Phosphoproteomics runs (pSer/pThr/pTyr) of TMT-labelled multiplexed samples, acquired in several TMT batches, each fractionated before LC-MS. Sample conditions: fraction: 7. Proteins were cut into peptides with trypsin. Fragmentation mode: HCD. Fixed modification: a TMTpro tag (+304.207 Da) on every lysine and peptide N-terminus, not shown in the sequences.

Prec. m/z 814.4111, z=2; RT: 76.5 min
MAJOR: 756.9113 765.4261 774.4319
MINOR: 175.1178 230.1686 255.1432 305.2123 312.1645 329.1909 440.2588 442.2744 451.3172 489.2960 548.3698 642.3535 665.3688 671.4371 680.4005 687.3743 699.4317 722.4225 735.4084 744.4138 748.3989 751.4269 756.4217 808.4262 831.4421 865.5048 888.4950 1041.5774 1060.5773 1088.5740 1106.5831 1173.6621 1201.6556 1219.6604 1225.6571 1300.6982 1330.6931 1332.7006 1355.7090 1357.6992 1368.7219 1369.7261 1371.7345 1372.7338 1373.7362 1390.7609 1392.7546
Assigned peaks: y1 +R = 175.1178; y3 +PG = 329.1909; y4 +L = 442.2744; y6 +AE = 642.3535; b3 +NFR = 722.4225; y3-NH3 = 312.1645; y8-H3PO4 = 808.4262; b5-H3PO4 = 888.4950; b7-H3PO4 = 1088.5740; b8-H3PO4 = 1201.6556; prec-H3PO4++ = 765.4261; whole tag = 305.2123
Proposed peptide: NFRPS[Phospho]AELPGR
Certainty: likely, 70%
Competing matches: none found